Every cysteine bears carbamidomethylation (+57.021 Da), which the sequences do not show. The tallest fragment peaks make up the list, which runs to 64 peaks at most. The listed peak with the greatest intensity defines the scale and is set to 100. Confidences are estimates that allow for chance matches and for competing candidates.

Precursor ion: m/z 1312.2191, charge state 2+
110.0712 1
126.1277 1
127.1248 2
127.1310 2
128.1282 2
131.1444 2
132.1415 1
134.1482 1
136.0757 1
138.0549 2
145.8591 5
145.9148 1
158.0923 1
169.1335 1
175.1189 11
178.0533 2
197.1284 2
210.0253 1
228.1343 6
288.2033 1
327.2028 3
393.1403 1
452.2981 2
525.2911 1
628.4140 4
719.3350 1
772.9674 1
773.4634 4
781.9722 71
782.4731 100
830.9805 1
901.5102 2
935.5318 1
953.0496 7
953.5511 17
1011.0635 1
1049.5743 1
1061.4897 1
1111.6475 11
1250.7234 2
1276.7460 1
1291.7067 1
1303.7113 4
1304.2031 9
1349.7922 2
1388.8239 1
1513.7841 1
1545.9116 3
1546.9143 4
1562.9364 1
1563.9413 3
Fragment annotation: 175.1189 -> y1; 288.2033 -> y2; 628.4140 -> y5; 901.5102 -> y8; 1111.6475 -> y10; 1562.9364 -> y14; 781.9722 -> y14^2; 953.0496 -> y17^2; 228.1343 -> b2; 327.2028 -> b3; 719.3350 -> b6; 1061.4897 -> b9; 158.0923 -> y1-17; 1250.7234 -> y11-17; 1349.7922 -> y12-17; 1545.9116 -> y14-17; 772.9674 -> y14-18^2; 773.4634 -> y14-17^2; 830.9805 -> y15-17^2; 1303.7113 -> p-17^2; 169.1335 -> int. PV-28; 197.1284 -> int. PV; 393.1403 -> int. YND; 452.2981 -> int. PVVR; 136.0757 -> Imm-Y; 782.4731 -> y14^2 iso1; 1304.2031 -> p-17^2 iso1; 1546.9143 -> y14-17 iso1
First choice: INVYNDLNDPVVRPLGSENLLLR
Confidence: highly likely, 90%
Elemental formula: C116H191N33O36; Theoretical neutral mass: 2622.4129 Da; Mass error: +4.1 ppm; Intensity explained: 83%; Bonds covered: 9 of 22

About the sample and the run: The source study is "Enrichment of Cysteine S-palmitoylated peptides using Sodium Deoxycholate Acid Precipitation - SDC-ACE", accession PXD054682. Organisms in this study: Acyrthosiphon pisum and Mus musculus. Conditions of this sample: material: tissue membrane protein fraction (pooled TMT mix of six tissues); tmt channels: kidney, heart, brain, liver, brown adipose tissue, white adipose tissue (2 replicates each), tissue mixture; extract: SDC-ACE enriched de-palmitoylated peptides; method: TMTpro labelling, high pH RP fractionation, Orbitrap Exploris 480, HCD; fraction: high pH fraction 02. Cleavage enzyme: trypsin. The experiment used HCD for fragmentation.